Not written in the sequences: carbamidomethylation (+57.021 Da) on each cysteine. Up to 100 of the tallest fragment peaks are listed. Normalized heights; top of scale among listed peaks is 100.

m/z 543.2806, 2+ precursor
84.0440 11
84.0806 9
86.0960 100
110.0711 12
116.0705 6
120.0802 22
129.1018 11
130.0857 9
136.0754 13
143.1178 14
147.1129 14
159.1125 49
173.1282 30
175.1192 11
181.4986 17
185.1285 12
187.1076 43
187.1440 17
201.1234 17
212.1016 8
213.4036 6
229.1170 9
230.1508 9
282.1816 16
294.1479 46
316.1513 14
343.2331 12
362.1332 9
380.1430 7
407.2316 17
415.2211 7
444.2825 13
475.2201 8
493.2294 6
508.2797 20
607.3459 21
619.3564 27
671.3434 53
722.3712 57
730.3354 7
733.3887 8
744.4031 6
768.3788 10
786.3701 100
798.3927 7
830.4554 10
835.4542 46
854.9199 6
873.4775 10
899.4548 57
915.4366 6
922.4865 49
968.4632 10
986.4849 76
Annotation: 84.0806 (imm K-NH3) | 86.0960 (imm L/I) | 129.1018 (y1-H2O+) | 130.0857 (y1-NH3+) | 136.0754 (imm Y) | 147.1129 (y1+) | 159.1125 (a2+) | 173.1282 (internal SI-CO) | 187.1076 (b2+) | 201.1234 (internal SI) | 229.1170 (internal ID) | 230.1508 (y2-CH4SO+) | 282.1816 (b3-H2O+) | 294.1479 (y2+) | 316.1513 (internal SID) | 343.2331 (y3-CH4SO+) | 362.1332 (internal DYT-H2O) | 380.1430 (internal DYT) | 407.2316 (y3+) | 415.2211 (b4+) | 444.2825 (y4-CH4SO+) | 493.2294 (internal IDYT) | 508.2797 (y4+) | 607.3459 (y5-CH4SO+) | 671.3434 (y5+) | 722.3712 (y6-CH4SO+) | 786.3701 (y6+) | 835.4542 (y7-CH4SO+) | 899.4548 (y7+) | 922.4865 (y8-CH4SO+) | 986.4849 (y8+)
Candidate: VSIDYTIM(ox)K
Posterior probability: 0.99
Other possibilities: none in contention
Modified residues: oxidation on M8
Chemical formula: C48H80N10O16S
Matched intensity: 79%
Bond coverage: 8 of 8
Source protein: Trypsin domain-containing protein (TGME49_262920, S8F4S0)
Protein's organism: Toxoplasma gondii
Precursor neutral mass: 1084.547 Da
Order taken from the database: none

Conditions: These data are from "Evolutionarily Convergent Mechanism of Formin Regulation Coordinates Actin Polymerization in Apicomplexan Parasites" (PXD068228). The sample was sourced from Toxoplasma gondii ME49. The proteins underwent trypsin digestion. Tandem mass spectra were obtained on Orbitrap Eclipse.